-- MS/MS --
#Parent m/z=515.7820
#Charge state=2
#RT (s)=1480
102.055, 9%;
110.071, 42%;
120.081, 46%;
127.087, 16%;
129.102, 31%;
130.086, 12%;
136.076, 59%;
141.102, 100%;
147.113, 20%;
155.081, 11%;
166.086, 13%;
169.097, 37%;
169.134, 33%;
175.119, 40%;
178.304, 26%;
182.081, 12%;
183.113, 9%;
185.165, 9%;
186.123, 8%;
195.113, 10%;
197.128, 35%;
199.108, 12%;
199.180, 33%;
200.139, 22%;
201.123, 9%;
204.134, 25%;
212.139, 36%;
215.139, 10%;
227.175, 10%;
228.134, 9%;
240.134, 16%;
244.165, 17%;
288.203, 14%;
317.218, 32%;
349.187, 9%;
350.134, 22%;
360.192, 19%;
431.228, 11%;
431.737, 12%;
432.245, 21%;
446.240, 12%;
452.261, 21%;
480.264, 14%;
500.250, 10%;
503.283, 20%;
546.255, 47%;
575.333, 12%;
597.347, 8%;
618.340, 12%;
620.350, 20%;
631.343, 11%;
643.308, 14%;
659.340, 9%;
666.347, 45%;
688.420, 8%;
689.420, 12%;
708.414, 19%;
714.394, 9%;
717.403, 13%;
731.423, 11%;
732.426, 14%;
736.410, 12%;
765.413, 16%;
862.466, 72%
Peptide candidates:
  APPVYADLGK: 99%
Theoretical neutral mass: 1029.5495 Da | Precursor error: -0.0 ppm | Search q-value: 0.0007 | From protein: Voltage-dependent anion-selective channel protein 3 (O3P69_020226, A0AAW0TLF0) | Position in protein: 2-11 | Taxon: Scylla paramamosain | Measured neutral mass: 1029.549 Da | Order not shown by the fragments: none
Fragment annotation: y1-H2O 129.102, y1-NH3 130.086, Imm-Y 136.076, a2 141.102, y1 147.113, b2 169.097, y2-H2O 186.123, y2 204.134, y3 317.218, internal YAD 350.134, internal PVY 360.192, internal PVYA 431.228, y8++ 431.737, y4 432.245, y9++ 480.264, y5 503.283, internal PVYAD 546.255, internal PPVYAD 643.308, internal PVYADL 659.340, y6 666.347, y7 765.413, y8 862.466

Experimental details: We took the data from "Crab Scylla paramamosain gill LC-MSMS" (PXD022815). Sample from Scylla paramamosain. enzyme=trypsin. Fragmentation by HCD; spectra measured on Orbitrap Fusion Lumos.